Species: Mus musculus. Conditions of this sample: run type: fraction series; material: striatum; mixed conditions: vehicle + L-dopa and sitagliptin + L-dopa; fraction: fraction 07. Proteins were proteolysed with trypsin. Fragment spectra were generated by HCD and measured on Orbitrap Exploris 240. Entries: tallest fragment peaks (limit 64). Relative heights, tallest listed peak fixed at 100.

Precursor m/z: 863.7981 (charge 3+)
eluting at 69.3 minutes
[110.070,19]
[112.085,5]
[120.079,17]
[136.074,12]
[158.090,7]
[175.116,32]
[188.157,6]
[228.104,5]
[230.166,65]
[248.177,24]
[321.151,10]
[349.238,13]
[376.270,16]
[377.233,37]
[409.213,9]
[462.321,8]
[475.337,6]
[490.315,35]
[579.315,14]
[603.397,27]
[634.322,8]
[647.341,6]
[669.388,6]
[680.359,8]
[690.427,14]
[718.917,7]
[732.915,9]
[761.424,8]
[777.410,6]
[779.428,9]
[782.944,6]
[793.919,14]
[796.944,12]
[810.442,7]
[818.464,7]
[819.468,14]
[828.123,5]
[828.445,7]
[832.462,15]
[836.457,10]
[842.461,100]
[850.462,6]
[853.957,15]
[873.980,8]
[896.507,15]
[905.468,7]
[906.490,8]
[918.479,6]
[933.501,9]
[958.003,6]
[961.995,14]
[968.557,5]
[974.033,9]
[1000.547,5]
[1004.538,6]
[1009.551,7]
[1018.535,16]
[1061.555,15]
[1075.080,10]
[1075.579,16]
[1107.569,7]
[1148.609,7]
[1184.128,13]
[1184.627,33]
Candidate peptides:
#1 (tmt)-FLLSESGSGK(tmt)GAAM(ox)VTAVAYR 99%
Modified residues: a TMT 6/10/11-plex tag on the N-terminus, a TMT 6/10/11-plex tag on K10 and oxidation on M14
Elemental formula: C109[13C]8H191N27[15N]2O34S
Theoretical neutral mass: 2588.4038 Da
Explained intensity: 59%
Cleavages seen: 16 of 20
Protein match: Hexokinase-1 (Hk1, P17710)
Residues: 498-518
Protein's organism: Mus musculus
Residues whose order the peaks leave open: G7-G9, A17-V18, A19-Y20
Matched peaks:
112.085  imm. R-NH3
120.079  imm. F
136.074  imm. Y
158.090  y1-NH3
175.116  y1
230.166  intact tag
321.151  y2-NH3
349.238  a1
377.233  b1
409.213  y3
462.321  a2
490.315  b2
579.315  y5
603.397  b3
680.359  y6
690.427  b4
732.915  b10++
761.424  b11++
779.428  y7
796.944  b12++
819.468  b5
832.462  b13++
842.461  precursor-CH4SO+++
906.490  b6
933.501  y9-CH4SO
1004.538  y10-CH4SO
1061.555  y11-CH4SO
1107.569  b9